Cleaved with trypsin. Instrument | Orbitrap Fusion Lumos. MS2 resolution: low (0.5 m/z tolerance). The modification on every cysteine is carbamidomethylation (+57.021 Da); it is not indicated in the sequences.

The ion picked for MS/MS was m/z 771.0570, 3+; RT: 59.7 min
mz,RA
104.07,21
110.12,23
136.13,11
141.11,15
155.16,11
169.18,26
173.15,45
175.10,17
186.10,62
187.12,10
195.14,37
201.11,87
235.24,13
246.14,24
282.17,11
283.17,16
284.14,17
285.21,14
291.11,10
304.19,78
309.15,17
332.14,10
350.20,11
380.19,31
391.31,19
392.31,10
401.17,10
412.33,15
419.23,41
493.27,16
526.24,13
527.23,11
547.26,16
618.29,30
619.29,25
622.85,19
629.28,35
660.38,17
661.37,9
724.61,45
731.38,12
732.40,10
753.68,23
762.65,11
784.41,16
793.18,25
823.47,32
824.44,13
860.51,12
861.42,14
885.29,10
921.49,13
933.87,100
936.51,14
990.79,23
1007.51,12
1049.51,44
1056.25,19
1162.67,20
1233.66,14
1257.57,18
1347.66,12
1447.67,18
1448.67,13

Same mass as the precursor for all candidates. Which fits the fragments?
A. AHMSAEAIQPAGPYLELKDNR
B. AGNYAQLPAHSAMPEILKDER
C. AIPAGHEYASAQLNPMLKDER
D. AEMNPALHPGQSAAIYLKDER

(D)

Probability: 99%
Assigned peaks:
- imm. M, 104.07
- imm. H, 110.12
- imm. Y, 136.13
- a2, 173.15
- y1, 175.10
- b2, 201.11
- y2, 304.19
- b3, 332.14
- y3-H2O, 401.17
- y6++, 412.33
- y3, 419.23
- b5-NH3, 526.24
- y4, 547.26
- y17+++, 622.85
- y5, 660.38
- y5 M+1, 661.37
- y13++, 724.61
- y14++, 793.18
- y6, 823.47
- y6 M+1, 824.44
- y16++, 885.29
- y17++, 933.87
- y7, 936.51
- y18++, 990.79
- y8, 1007.51
- y19++, 1056.25
- b12, 1233.66
- y13, 1447.67
- y13 M+1, 1448.67